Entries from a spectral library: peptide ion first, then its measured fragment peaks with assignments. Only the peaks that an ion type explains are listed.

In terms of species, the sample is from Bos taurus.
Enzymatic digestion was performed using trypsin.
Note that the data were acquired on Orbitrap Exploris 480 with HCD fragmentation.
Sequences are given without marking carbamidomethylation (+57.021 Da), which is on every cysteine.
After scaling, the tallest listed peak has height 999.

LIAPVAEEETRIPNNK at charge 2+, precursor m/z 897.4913
129.10	72	y1-H2O+
141.10	63	AP-CO internal
147.11	40	y1+
169.10	114	AP internal
169.13	285	PV-CO internal
197.13	174	PV internal
199.18	400	a2+
227.18	441	b2+
261.16	93	y2+
268.17	194	APV internal
298.21	105	b3+
339.20	53	APVA internal
397.21	54	PVAE internal
455.22	72	y4-NH3+
472.25	384	y4+
585.33	64	y5+
650.83	142	y11++
700.36	77	y12++
739.88	75	y13-H2O++
740.38	99	y13-NH3++
741.44	60	y6+
748.89	999	y13++
775.40	35	y14-H2O++
775.90	54	y14-NH3++
784.41	537	y14++
842.48	144	y7+
971.53	146	y8+
1083.54	37	y9-NH3+
1100.57	231	y9+
1209.65	85	b11+
1211.60	41	y10-H2O+
1212.59	47	y10-NH3+
1229.61	296	y10+
1283.63	87	y11-NH3+
1294.74	78	a12+
1300.65	540	y11+
1322.73	86	b12+
1399.72	151	y12+
1479.75	42	y13-NH3+
1496.77	520	y13+
1567.81	205	y14+
Conf.: very strong

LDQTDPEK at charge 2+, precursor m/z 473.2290
129.10	834	y1-H2O+
130.09	188	y1-NH3+
147.11	371	y1+
201.12	339	a2+
229.12	187	b2+
258.14	108	y2-H2O+
276.15	90	y2+
373.21	999	y3+
488.23	144	y4+
589.28	150	y5+
699.33	114	y6-H2O+
700.32	242	y6-NH3+
717.34	180	y6+
832.37	494	y7+
Conf.: very strong

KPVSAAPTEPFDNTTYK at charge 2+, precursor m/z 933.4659
129.10	248	y1-H2O+
130.09	63	y1-NH3+
136.08	83	Imm-Y
147.11	105	y1+
169.13	113	PV-CO internal
197.13	66	PV internal
226.15	135	b2+
284.16	96	PVS internal
307.21	238	b3-H2O+
310.18	158	y2+
325.22	216	b3+
355.20	122	PVSA internal
411.22	93	y3+
412.25	74	b4+
426.23	159	PVSAA internal
465.28	52	b5-H2O+
483.29	199	b5+
512.27	52	y4+
526.33	76	a6+
536.32	65	b6-H2O+
554.33	633	b6+
626.31	205	y5+
656.80	54	y11++
687.30	52	PTEPFD internal
692.33	67	y12++
741.34	69	y6+
769.88	46	b15-H2O++
863.47	46	b9-H2O+
869.42	69	y16++
881.47	264	b9+
967.45	40	y8-H2O+
968.43	48	y8-NH3+
985.46	474	y8+
1114.50	53	y9+
1215.55	65	y10+
1240.62	96	b12+
1294.59	88	y11-H2O+
1312.60	999	y11+
1383.64	286	y12+
1454.68	115	y13+
1541.71	257	y14+
1556.76	48	b15+
1640.78	98	y15+
1737.83	65	y16+
Conf.: very strong